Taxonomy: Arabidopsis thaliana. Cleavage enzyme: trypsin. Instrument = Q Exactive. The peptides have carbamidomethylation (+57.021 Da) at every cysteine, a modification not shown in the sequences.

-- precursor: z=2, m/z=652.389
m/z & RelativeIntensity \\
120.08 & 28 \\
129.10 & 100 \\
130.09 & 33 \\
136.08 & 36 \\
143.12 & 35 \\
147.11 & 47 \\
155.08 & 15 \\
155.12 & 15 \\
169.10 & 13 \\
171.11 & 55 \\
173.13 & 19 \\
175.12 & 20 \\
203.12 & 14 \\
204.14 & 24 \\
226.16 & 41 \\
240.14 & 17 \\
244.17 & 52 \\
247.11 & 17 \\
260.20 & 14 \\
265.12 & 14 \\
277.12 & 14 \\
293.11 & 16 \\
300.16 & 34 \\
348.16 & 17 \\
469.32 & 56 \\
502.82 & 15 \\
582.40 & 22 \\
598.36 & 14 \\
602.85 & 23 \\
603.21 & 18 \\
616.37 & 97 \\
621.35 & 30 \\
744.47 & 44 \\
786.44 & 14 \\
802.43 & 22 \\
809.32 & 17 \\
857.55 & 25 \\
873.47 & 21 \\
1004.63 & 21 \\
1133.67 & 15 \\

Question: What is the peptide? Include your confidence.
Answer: VAEFLKPGTTIK, 0.99

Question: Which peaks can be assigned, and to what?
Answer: 129.10 (y1-H2O), 616.37 (y6), 171.11 (b2), 147.11 (y1), 744.47 (y7), 226.16 (internal KP), 143.12 (a2), 300.16 (b3), 130.09 (y1-NH3), 120.08 (Imm-F), 857.55 (y8), 602.85 (y11 2+), 1004.63 (y9), 348.16 (internal AEF), 1133.67 (y10), 502.82 (y9 2+), 155.08 (internal PG), 260.20 (y2), 277.12 (internal EF), 598.36 (y6-H2O)